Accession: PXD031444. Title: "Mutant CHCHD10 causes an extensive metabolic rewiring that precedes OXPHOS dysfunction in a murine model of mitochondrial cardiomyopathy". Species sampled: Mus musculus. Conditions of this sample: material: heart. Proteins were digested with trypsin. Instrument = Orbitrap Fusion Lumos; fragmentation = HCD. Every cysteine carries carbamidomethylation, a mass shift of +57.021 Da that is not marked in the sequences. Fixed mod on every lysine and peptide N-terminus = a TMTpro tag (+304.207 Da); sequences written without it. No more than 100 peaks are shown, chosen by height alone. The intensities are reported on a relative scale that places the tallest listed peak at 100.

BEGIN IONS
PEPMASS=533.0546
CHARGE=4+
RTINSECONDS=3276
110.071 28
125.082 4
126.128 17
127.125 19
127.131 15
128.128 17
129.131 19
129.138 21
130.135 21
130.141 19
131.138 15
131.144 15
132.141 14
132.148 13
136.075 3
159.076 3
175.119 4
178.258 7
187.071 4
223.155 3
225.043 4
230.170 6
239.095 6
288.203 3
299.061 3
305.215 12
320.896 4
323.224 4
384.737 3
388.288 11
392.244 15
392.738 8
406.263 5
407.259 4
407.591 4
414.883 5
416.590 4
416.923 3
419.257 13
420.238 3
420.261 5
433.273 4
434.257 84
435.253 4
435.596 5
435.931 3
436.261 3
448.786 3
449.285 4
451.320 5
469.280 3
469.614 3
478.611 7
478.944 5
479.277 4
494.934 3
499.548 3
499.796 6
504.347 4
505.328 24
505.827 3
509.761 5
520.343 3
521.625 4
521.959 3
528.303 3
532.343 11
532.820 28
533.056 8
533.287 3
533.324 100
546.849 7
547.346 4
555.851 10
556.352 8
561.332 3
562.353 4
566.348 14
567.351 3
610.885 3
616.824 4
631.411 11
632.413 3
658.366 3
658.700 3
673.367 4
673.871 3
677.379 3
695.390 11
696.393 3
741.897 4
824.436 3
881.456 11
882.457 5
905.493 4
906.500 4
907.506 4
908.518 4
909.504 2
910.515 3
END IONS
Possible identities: no peptide assigned
Neutral mass: 2128.189 Da